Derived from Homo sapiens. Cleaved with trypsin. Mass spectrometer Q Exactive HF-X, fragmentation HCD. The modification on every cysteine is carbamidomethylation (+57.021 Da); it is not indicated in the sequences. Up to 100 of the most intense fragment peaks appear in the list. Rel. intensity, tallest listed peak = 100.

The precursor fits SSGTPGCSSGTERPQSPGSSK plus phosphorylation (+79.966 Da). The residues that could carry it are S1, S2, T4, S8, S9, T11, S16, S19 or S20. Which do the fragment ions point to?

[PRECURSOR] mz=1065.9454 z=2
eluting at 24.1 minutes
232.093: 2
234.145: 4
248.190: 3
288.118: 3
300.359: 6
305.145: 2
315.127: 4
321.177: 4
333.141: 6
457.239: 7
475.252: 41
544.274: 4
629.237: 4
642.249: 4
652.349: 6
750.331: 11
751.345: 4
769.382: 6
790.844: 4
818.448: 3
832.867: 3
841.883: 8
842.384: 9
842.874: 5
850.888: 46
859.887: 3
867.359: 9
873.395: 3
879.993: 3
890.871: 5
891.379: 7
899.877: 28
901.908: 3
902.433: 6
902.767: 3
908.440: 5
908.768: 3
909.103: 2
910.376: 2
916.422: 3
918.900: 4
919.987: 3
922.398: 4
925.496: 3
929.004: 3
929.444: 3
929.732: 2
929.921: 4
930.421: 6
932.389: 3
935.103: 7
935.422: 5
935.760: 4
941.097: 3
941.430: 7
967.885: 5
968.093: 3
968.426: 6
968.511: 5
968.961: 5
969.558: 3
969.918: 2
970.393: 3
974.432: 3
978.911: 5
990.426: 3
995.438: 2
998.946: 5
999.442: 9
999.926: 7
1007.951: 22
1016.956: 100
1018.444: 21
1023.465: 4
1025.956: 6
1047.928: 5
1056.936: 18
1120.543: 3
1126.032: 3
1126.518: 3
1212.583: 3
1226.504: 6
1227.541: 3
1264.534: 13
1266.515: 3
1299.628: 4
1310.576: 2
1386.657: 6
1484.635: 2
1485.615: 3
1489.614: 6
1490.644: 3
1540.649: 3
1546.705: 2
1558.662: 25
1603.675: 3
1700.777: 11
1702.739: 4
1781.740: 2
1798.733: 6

SSGTPGCSSGTERPQS(+79.97)PGSSK, with S16 as the site. Placement on S16 fits y3 at 321.177 and y5 at 475.252; placement on S19 does not. A modification at S16 accounts for y2 at 234.145, y3 at 321.177 and y5 at 475.252, whereas one at S20 does not. Placement on S16 fits y8 at 867.359, b13 at 1264.534 and b15 at 1489.614; placement on T11 does not.

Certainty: 99%
Explained peaks: b3 232.093; y2 234.145; internal GTE 288.118; a4 305.145; b4-H2O 315.127; y3 321.177; b4 333.141; y5-H2O 457.239; y5 475.252; y6-H3PO4 544.274; b7-H2O 629.237; y6 642.249; y8-H3PO4 769.382; y17-H3PO4++ 850.888; y8 867.359; y17-H2O++ 890.871; y17-H2O++ iso1 891.379; y17++ 899.877; y9-H3PO4 925.496; y19-H3PO4++ 929.921; y19-H3PO4++ iso1 930.421; y19-H2O++ 969.918; y19-NH3++ 970.393; y19++ 978.911; precursor-H3PO4++ 1016.956; y9 1023.465; precursor-H2O++ 1056.936; y12-H3PO4 1212.583; b13 1264.534; y13-H3PO4 1299.628; y12 1310.576; y14-H3PO4 1386.657; y14 1484.635; b15 1489.614; y15-H3PO4 1546.705; b16-H3PO4 1558.662; y17-H3PO4 1700.777; y17-NH3 1781.740; y17 1798.733